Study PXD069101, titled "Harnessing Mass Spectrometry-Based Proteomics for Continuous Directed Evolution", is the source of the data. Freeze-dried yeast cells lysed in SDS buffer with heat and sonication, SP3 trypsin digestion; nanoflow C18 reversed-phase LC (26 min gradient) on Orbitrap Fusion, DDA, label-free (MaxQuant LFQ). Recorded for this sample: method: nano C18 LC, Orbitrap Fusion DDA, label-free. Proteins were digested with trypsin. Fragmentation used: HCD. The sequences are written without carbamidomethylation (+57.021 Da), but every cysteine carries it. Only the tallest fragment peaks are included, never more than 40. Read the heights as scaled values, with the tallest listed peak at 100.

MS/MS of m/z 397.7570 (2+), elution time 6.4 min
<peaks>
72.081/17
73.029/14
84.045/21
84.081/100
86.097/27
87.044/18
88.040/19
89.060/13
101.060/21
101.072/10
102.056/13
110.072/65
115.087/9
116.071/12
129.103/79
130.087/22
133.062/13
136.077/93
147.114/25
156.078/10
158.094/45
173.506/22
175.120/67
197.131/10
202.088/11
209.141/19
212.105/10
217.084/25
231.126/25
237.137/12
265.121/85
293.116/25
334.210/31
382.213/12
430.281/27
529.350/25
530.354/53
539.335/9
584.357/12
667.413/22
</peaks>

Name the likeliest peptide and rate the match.
1) KHVAALR - highly likely, 95%

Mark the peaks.
imm. V	72.081
imm. K-NH3	84.081
imm. L/I	86.097
imm. H	110.072
y1-NH3	158.094
y1	175.120
y4	430.281
y5	529.350

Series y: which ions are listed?
y1, y4 and y5.

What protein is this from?
Large ribosomal subunit protein uL6A (RPL9A, P05738), residues 63 to 69 (shared; other genes: 1).